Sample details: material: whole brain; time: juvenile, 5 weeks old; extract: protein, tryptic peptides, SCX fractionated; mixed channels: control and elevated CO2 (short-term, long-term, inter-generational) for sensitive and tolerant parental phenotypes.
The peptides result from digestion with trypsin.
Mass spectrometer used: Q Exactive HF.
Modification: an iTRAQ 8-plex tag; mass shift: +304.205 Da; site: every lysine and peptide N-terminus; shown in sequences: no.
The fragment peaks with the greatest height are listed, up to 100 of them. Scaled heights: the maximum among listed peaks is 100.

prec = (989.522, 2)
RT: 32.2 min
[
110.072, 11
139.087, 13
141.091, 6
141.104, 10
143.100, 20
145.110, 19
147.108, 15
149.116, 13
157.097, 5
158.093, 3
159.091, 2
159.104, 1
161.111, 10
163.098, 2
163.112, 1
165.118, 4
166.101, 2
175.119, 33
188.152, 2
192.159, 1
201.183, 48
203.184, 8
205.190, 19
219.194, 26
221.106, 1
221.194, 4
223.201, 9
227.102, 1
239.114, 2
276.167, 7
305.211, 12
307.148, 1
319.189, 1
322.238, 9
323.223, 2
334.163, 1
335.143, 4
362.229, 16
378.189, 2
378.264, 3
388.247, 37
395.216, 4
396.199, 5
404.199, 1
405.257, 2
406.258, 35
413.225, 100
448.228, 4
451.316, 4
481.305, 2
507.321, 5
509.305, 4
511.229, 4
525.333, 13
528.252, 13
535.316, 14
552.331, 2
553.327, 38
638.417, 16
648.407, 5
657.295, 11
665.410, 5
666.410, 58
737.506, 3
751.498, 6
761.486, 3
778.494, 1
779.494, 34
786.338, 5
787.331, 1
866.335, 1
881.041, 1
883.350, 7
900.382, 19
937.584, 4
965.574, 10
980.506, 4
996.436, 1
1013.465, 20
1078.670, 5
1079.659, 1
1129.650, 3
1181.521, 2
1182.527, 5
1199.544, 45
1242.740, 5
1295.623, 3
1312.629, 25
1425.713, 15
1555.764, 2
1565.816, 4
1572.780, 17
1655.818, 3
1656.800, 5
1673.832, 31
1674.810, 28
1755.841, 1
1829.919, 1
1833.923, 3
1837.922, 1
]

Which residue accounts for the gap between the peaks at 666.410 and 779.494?
For a gap of 113.084, the match is leucine or isoleucine (L/I), with residue mass 113.084.

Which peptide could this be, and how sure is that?
TFLIWINEEDHTR (confidence 99%)

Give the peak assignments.
y(1) 175.119
y(2) 276.167
y(3) 413.225
y(4) 528.252
y(5) 657.295
y(6) 786.338
y(7) 900.382
y(8) 1013.465
y(9) 1199.544
y(10) 1312.629
y(11) 1425.713
y(12) 1572.780
b(1) 406.258
b(2) 553.327
b(3) 666.410
b(4) 779.494
b(5) 965.574
b(6) 1078.670
b(10) 1565.816
y(1)-NH3 158.093
y(3)-H2O 395.216
y(3)-NH3 396.199
y(4)-NH3 511.229
y(7)-NH3 883.350
y(8)-NH3 996.436
y(9)-NH3 1182.527
y(12)-NH3 1555.764
b(2)-H2O 535.316
b(3)-H2O 648.407
b(4)-H2O 761.486
a(1) 378.264
a(2) 525.333
a(3) 638.417
a(4) 751.498
a(5) 937.584
precursor-H2O^2+ 980.506
internal-HT 239.114
immonium H 110.072
immonium W 159.091
whole tag 305.211